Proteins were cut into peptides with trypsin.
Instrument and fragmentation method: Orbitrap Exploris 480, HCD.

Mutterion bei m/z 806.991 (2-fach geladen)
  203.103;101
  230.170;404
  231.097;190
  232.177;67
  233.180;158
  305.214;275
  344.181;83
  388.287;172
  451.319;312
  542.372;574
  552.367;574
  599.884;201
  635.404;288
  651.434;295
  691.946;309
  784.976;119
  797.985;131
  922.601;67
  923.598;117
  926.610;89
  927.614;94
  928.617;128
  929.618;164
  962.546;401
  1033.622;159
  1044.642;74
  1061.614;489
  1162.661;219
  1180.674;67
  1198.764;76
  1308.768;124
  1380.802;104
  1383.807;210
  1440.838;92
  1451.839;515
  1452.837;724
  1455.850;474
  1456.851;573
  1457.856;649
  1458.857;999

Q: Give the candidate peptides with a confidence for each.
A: TELADK(+304.21)VTK(+304.21)
Probability: 99%

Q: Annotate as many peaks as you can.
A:
| m/z | ion |
|---|---|
| 552.367 | y2 |
| 542.372 | y4^2 |
| 1061.614 | b7 |
| 962.546 | b6 |
| 451.319 | y1 |
| 691.946 | y7^2 |
| 651.434 | y3 |
| 635.404 | y6^2 |
| 305.214 | intact tag |
| 1162.661 | b8 |
| 599.884 | y5^2 |
| 231.097 | b2 |
| 1033.622 | a7 |
| 797.985 | precursor-H2O^2 |
| 203.103 | a2 |
| 344.181 | b3 |
| 1198.764 | y5 |

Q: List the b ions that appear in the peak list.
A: b2, b3, b6, b7 and b8.

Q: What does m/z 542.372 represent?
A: m/z 542.372 is labelled y4^2, which refers to the last 4 residues (KVTK), charge 2+.